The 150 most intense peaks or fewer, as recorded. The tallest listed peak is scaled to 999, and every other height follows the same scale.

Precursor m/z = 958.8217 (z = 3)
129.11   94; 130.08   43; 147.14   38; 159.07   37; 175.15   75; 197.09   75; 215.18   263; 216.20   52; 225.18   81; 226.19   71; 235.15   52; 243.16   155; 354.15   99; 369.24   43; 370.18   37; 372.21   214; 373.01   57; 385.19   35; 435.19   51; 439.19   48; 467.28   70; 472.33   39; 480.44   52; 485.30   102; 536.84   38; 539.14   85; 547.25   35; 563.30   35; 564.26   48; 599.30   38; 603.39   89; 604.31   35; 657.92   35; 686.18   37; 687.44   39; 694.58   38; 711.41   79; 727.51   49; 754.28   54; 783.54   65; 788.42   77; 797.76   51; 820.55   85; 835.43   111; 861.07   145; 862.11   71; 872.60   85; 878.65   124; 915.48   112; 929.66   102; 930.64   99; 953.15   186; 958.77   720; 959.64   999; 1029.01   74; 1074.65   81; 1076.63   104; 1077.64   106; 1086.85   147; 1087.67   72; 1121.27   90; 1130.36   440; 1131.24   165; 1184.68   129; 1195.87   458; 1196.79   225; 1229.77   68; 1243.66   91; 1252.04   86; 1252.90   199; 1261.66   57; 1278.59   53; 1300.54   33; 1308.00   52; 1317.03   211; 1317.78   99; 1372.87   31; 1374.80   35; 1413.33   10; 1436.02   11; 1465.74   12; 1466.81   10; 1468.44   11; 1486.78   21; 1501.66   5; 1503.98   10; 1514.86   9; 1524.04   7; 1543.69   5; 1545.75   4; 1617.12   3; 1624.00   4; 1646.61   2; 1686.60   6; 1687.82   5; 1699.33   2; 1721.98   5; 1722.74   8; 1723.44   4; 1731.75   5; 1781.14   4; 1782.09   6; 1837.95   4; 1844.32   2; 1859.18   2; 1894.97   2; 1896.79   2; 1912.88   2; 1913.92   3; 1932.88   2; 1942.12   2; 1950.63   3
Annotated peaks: 147.14 = y1 +K, 435.19 = y4 +NSS, 564.26 = y5 +E, 711.41 = y6 +F, 1076.63 = y9 +HEV, 687.44 = y12(2+) +IAI, 1486.78 = y13 +I, 861.07 = y15(2+) +PH, 929.66 = y16(2+) +H, 1086.85 = y19(2+) +SLN, 1130.36 = y20(2+) +S, 1195.87 = y21(2+) +M, 797.76 = y21(3+), 1252.04 = y22(2+) +I, 1317.03 = y23(2+) +E, 243.16 = b2 +EI, 372.21 = b3 +E, 485.30 = b4 +I, 129.11 = y1-H2O, 547.25 = y5-NH3, 1077.64 = y19-H2O(2+), 1121.27 = y20-H2O(2+), 225.18 = b2-H2O, 354.15 = b3-H2O, 467.28 = b4-H2O, 215.18 = a2, 539.14 = b14(3+) or y9(2+), 953.15 = parent-H2O(3+), 373.01 = b3 M+1
Peptide call: EIEIMSSLNHPHIIAIHEVFENSSK
Posterior probability: 99%
Other candidates: -
PTMs: none; Elemental formula: C127H200N34O40S; Explained intensity: 41%; Bond coverage: 14 of 24; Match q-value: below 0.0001; Protein match: Isoform 2 of NUAK family SNF1-like kinase 2 (Nuak2, Q8BZN4-2); Position in protein: 104-128; Protein's organism: Mus musculus

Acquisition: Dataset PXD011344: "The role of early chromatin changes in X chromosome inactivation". Sample species: Mus musculus. The peptides come from proteins digested with trypsin. Fragmentation: HCD; instrument: Orbitrap Fusion. MS2 resolution: low (0.5 m/z tolerance).